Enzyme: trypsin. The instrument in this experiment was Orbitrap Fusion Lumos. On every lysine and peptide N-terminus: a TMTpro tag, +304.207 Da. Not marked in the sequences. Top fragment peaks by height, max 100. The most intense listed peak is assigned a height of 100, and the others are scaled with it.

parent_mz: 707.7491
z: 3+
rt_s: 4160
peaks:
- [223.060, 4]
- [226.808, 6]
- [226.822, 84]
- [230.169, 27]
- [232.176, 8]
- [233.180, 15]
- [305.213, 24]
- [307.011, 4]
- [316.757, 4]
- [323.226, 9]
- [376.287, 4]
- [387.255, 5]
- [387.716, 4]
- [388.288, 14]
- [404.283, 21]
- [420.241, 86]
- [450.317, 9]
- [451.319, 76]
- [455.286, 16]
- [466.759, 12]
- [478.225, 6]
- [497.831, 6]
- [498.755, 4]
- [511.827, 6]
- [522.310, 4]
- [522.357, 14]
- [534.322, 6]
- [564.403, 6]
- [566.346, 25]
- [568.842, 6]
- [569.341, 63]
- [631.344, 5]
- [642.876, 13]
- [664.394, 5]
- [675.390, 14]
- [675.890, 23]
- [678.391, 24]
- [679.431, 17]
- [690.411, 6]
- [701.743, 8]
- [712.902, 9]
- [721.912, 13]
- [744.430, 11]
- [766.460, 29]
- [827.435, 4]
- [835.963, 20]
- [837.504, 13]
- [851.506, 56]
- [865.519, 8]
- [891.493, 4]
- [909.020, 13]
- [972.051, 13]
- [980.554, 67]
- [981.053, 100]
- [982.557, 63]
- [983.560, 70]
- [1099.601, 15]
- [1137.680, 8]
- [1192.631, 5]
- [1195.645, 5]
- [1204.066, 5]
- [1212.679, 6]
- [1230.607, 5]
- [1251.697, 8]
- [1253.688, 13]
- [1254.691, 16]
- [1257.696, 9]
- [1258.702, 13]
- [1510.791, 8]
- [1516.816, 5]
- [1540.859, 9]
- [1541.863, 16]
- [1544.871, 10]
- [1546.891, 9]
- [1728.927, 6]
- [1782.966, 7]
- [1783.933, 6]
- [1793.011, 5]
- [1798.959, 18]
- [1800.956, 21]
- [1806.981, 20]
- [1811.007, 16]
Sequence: N[Deamidated]GKIDFASLDK - confident
PTMs: deamidation on N1 | Calculated mass: 2120.2299 Da | Matched intensity: 37% | From protein: 4-hydroxy-tetrahydrodipicolinate synthase (dapA, Q6MRM9) | Species: Bdellovibrio bacteriovorus | Measured neutral mass: 2120.225 Da
Interpreted peaks: b1 (420.241), y1 (451.319), b5(2+) (569.341), y10(2+) (851.506), y4 (766.460), y2 (566.346), cleaved tag (305.213), b7(2+) (678.391), b10(2+) (835.963), y3 (679.431), b3(2+) (455.286), y7 (1099.601), y5 (837.504), b8(2+) (721.912), b6(2+) (642.876), b8-H2O(2+) (712.902), b5 (1137.680), prec-H2O(3+) (701.743), y8 (1212.679), b4(2+) (511.827), y8-NH3 (1195.645)